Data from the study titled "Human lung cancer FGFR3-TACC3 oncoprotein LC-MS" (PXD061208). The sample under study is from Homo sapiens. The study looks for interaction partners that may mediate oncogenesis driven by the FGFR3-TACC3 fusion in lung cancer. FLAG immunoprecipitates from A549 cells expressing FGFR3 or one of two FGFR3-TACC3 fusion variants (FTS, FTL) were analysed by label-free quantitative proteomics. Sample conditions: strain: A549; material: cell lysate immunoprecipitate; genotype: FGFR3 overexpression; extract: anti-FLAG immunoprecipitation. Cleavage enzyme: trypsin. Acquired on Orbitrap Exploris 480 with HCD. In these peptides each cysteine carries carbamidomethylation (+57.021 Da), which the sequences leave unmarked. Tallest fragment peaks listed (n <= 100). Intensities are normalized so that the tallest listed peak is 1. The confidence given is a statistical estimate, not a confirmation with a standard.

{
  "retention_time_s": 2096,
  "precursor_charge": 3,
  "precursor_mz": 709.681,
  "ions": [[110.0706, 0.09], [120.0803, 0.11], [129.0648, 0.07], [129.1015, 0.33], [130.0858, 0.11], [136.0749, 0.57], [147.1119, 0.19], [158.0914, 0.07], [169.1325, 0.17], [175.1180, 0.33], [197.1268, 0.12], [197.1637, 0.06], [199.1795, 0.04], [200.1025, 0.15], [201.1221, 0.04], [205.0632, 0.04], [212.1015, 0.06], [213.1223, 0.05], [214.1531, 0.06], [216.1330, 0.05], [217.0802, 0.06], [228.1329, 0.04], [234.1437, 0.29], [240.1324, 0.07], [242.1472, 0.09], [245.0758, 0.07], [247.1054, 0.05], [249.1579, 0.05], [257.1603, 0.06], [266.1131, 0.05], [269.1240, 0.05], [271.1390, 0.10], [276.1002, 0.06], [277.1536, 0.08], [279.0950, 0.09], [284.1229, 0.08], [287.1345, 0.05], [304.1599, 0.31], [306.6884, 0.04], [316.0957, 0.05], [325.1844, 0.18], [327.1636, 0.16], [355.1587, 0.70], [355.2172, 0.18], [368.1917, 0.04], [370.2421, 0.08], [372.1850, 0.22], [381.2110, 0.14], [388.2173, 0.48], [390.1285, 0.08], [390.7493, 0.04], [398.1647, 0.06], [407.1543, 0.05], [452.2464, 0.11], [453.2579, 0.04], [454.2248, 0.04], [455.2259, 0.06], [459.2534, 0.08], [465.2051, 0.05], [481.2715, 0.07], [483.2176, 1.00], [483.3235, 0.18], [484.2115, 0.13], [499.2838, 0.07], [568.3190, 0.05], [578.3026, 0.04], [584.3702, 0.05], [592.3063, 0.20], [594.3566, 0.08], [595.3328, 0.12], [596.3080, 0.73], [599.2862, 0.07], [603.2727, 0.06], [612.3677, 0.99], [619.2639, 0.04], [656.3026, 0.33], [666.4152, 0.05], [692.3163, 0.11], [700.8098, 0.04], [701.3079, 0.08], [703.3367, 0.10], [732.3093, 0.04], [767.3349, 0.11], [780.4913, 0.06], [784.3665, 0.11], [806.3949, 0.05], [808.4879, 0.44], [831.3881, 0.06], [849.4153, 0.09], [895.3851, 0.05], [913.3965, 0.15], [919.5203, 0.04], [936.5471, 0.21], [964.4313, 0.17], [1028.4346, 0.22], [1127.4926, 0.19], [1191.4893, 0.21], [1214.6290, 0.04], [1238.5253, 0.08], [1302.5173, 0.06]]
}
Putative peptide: KQLIEPVQYDEQGM(+15.99)AFSK (prob. 99%)
Formula: C94H147N23O31S; Bonds covered: 16 of 17; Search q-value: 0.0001; Protein: Small ribosomal subunit protein uS9m (MRPS9, P82933); Protein positions: 254-271
Matched peaks:
m/z 147.1119: y1
m/z 234.1437: y2
m/z 381.2110: y3
m/z 452.2464: y4
m/z 599.2862: y5
m/z 656.3026: y6
m/z 784.3665: y7
m/z 913.3965: y8
m/z 1028.4346: y9
m/z 1191.4893: y10
m/z 257.1603: b2
m/z 370.2421: b3
m/z 483.3235: b4
m/z 612.3677: b5
m/z 306.6884: b5++
m/z 355.2172: b6++
m/z 808.4879: b7
m/z 936.5471: b8
m/z 1214.6290: b10
m/z 129.1015: y1-H2O
m/z 130.0858: y1-NH3
m/z 216.1330: y2-H2O
m/z 592.3063: y6-CH4SO
m/z 767.3349: y7-NH3
m/z 895.3851: y8-H2O
m/z 964.4313: y9-CH4SO
m/z 1127.4926: y10-CH4SO
m/z 1302.5173: y11-NH3
m/z 700.8098: y12-H2O++
m/z 701.3079: y12-NH3++
m/z 240.1324: b2-NH3
m/z 120.0803: b2-H2O++
m/z 594.3566: b5-H2O
m/z 595.3328: b5-NH3
m/z 919.5203: b8-NH3
m/z 584.3702: a5
m/z 780.4913: a7
m/z 276.1002: internal-GM(+15.99)A
m/z 325.1844: internal-PVQ
m/z 407.1543: internal-QYD
m/z 454.2248: internal-EPVQ
m/z 603.2727: internal-PVQYD
m/z 136.0749: imm Y